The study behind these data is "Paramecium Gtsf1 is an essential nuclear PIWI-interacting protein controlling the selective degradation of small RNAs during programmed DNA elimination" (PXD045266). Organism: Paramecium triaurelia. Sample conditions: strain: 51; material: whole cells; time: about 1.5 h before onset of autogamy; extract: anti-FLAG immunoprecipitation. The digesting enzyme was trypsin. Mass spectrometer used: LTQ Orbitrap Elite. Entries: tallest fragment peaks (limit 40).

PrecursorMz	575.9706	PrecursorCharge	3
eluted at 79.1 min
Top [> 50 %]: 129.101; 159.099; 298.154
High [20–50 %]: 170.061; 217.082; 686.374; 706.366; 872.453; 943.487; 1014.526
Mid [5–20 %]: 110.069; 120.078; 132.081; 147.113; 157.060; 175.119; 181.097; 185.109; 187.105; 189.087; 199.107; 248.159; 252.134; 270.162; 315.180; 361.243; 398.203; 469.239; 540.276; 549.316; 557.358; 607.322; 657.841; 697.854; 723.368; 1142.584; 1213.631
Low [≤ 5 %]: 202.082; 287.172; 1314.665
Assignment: WKPTAQAAWHNIFR (confident)
Formula: C82H116N24O18
Bond coverage: 10 of 13
Peak identities:
ion	m/z
H immonium	110.069
F immonium	120.078
y1	175.119
int(PT-H2O)	181.097
int(PT)	199.107
b2-NH3	298.154
b2	315.180
int(PTAQ)	398.203
int(PTAQA)	469.239
int(PTAQAA)	540.276
y4	549.316
y10 2+	607.322
y11 2+	657.841
y5	686.374
y12-NH3 2+	697.854
y12 2+	706.366
y6	872.453
y7	943.487
y8	1014.526
y9	1142.584
y10	1213.631
y11	1314.665